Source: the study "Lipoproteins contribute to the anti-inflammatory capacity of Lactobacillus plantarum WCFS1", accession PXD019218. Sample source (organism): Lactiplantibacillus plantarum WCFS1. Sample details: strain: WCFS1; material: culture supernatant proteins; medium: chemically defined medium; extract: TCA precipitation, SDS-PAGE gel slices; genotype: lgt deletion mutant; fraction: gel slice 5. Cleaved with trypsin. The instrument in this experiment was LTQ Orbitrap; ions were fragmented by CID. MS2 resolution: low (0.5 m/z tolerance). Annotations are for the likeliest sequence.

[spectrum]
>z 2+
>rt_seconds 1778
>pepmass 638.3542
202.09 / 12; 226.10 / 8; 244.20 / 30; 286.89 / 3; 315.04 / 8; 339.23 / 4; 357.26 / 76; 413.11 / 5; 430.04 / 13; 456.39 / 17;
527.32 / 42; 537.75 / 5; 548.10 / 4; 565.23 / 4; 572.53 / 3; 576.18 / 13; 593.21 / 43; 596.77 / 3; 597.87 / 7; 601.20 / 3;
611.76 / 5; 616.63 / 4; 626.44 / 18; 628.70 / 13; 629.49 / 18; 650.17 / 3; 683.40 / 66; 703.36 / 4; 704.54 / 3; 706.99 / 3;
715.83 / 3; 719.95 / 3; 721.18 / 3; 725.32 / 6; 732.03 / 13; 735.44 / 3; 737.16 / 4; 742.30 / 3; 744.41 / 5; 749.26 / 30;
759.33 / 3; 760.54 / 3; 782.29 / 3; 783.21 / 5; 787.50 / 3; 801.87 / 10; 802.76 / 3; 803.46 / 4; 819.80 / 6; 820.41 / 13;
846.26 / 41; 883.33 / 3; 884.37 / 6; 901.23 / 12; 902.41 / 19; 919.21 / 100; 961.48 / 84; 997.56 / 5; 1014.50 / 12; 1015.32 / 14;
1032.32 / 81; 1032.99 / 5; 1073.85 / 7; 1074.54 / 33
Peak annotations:
y2 +PK: 244.20
y3 +L: 357.26
y4 +V: 456.39
y5 +A: 527.32
y6 +V: 626.44
y7 +G: 683.40
y8 +Y: 846.26
y9 +D: 961.48
y10 +I: 1074.54
y10^2: 537.75
b2 +SN: 202.09
b3 +I: 315.04
b4 +D: 430.04
b5 +Y: 593.21
b6 +G: 650.17
b7 +V: 749.26
b8 +A: 820.41
b9 +V: 919.21
b10 +L: 1032.32
y2-18: 226.10
y3-18: 339.23
b4-17: 413.11
b5-17: 576.18
b8-17: 803.46
b9-18: 901.23
b9-17: 902.41
b10-18: 1014.50
b10-17: 1015.32
a5: 565.23
parent-18^2: 629.49
Suggested sequence: SNIDYGVAVLPK [99%]
Error: +5.3 ppm; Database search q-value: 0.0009; Residues the ladder does not order: S1-N2, P11-K12